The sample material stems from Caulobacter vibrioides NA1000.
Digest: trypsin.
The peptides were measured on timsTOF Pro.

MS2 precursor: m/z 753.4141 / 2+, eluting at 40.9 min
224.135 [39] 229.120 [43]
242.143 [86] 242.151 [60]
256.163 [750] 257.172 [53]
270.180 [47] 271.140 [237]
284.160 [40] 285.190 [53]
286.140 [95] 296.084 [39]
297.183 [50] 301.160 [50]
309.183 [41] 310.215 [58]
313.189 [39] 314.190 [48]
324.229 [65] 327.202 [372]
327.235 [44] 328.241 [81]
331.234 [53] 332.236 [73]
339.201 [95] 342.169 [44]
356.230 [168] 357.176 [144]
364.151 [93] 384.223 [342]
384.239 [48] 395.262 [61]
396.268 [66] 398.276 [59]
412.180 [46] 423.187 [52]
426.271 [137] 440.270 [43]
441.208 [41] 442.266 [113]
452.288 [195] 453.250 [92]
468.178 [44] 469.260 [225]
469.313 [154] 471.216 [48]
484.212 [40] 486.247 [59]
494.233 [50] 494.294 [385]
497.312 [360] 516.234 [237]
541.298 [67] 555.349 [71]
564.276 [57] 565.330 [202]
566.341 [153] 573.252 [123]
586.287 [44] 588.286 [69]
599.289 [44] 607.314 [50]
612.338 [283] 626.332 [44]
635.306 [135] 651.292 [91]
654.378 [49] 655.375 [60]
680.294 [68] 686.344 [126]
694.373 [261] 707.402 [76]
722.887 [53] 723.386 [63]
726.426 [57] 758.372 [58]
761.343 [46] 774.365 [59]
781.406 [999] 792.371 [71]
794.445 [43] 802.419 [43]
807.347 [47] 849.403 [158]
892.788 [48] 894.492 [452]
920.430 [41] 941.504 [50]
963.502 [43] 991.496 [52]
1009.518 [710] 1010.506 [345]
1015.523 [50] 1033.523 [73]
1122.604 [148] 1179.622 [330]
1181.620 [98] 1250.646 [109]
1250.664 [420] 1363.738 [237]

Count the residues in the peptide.
Its length is 15 residues.

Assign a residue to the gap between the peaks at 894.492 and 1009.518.
Gap 115.026: aspartate (D), residue mass 115.027.

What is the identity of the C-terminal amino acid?
Lysine (K)

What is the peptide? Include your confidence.
AALAGLDLSEAYLAK
Estimated probability: 0.99

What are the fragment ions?
229.120 [internal LD], 242.151 [internal LAG], 256.163 [b3], 286.140 [internal GLD], 313.189 [internal ALAG], 327.202 [b4], 331.234 [y3], 356.230 [a5], 357.176 [internal AGLD], 364.151 [internal EAY], 384.223 [b5], 469.313 [a6], 494.294 [y4], 497.312 [b6], 565.330 [y5], 612.338 [b7], 694.373 [y6], 707.402 [b8-H2O], 781.406 [y7], 794.445 [b9-H2O], 894.492 [y8], 941.504 [b10], 991.496 [y9-H2O], 1009.518 [y9], 1122.604 [y10], 1179.622 [y11], 1250.664 [y12], 1363.738 [y13]

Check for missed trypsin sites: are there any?
None.

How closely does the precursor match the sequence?
The error is 0.0 ppm, given a calculated m/z of 753.4141.

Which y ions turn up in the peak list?
y3, y4, y5, y6, y7, y8, y9, y10, y11, y12 and y13.

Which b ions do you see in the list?
b3, b4, b5, b6, b7 and b10.